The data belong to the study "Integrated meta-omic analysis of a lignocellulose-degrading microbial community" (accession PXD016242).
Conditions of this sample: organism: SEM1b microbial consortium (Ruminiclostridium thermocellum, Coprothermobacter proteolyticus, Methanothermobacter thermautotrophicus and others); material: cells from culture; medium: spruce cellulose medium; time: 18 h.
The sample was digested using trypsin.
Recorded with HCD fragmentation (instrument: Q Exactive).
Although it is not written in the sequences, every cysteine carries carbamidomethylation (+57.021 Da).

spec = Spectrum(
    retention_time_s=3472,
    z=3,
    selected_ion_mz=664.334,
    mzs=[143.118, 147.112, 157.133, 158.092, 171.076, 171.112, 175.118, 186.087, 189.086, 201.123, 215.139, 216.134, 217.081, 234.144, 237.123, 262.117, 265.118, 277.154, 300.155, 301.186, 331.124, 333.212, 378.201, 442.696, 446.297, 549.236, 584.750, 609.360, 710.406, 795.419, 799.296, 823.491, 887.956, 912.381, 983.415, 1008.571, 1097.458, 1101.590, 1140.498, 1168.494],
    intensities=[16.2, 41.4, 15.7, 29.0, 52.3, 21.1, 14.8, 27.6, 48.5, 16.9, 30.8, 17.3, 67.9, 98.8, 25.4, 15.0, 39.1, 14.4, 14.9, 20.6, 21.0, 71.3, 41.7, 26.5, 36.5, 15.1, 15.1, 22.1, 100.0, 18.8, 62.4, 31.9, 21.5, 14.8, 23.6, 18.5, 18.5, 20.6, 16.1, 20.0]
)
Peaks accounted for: no ion series assigned
Potential peptides: unassigned